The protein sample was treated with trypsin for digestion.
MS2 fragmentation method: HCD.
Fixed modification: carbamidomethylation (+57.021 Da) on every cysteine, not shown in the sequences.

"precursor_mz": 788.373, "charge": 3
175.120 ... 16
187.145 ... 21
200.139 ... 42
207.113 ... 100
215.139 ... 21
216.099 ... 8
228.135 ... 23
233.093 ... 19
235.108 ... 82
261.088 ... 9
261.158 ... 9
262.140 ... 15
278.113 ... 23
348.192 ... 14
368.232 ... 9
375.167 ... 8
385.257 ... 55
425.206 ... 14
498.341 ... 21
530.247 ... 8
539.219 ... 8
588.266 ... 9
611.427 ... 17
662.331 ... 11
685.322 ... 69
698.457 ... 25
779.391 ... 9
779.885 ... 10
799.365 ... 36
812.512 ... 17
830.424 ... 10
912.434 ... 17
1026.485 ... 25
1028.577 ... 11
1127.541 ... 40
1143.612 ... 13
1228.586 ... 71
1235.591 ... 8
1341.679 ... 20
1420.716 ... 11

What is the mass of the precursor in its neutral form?
The value is 2362.097 Da, the product of (m/z − 1.00728) and 3.

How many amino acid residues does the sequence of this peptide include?
19 residues long.

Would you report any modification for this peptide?
No modification to report.

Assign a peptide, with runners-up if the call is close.
YNTYYTHNYDDTNSLIPIR
Confidence: 99%

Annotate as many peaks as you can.
175.120: y1
385.257: y3
498.341: y4
611.427: y5
698.457: y6
812.512: y7
1028.577: y9
1143.612: y10
1420.716: y12
779.391: y13(2+)
278.113: b2
368.232: y3-NH3
261.088: b2-NH3
779.885: y13(2+) M+1